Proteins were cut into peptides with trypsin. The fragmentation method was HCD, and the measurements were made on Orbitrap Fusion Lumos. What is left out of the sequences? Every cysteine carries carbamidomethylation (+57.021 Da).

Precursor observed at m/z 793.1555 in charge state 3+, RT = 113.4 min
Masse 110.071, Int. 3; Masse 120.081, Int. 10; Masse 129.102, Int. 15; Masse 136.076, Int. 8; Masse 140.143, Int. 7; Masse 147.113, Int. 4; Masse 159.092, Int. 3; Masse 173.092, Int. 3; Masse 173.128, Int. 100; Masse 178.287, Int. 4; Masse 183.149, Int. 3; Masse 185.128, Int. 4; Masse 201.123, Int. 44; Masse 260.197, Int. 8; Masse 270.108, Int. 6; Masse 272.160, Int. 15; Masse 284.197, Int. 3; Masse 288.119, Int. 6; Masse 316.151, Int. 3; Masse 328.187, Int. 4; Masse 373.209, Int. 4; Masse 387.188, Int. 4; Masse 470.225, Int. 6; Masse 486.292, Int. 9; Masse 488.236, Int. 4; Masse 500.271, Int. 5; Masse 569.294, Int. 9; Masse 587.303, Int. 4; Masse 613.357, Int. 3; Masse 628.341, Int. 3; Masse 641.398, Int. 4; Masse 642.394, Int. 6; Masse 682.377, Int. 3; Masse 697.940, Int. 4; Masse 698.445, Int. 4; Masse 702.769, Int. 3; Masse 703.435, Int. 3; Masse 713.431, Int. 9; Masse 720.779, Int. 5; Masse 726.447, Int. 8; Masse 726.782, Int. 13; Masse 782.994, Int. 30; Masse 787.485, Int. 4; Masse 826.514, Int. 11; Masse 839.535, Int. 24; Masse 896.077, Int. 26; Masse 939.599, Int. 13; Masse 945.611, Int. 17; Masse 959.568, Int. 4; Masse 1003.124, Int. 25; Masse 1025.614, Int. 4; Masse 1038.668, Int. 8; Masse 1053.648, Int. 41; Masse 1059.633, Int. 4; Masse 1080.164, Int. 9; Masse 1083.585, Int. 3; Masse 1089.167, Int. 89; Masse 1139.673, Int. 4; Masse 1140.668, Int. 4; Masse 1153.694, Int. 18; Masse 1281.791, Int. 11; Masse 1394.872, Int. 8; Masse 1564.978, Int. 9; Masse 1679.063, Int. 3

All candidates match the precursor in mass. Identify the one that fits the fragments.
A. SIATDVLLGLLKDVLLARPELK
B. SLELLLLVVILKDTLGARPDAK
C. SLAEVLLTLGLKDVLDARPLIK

The peptide is SIATDVLLGLLKDVLLARPELK (A). How many b and y ions match? 27 for A, 3 for B and 13 for C.

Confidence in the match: secure
Annotated peaks:
147.113 → y1
260.197 → y2
486.292 → y4
642.394 → y5
713.431 → y6
826.514 → y7
939.599 → y8
1038.668 → y9
1153.694 → y10
1281.791 → y11
641.398 → y11++
1394.872 → y12
697.940 → y12++
1564.978 → y14
782.994 → y14++
839.535 → y15++
896.077 → y16++
945.611 → y17++
1003.124 → y18++
1053.648 → y19++
702.769 → y19+++
1089.167 → y20++
726.447 → y20+++
201.123 → b2
272.160 → b3
373.209 → b4
488.236 → b5
587.303 → b6
1059.633 → b20++
129.102 → y1-H2O
1080.164 → y20-H2O++
470.225 → b5-H2O
569.294 → b6-H2O
682.377 → b7-H2O
173.128 → a2
173.092 → internal AT
185.128 → internal IA
270.108 → internal ATD-H2O
284.197 → internal LLG
288.119 → internal ATD
316.151 → internal TDV
328.187 → internal DVL
387.188 → internal ATDV
698.445 → y12++ isotope
726.782 → y20+++ isotope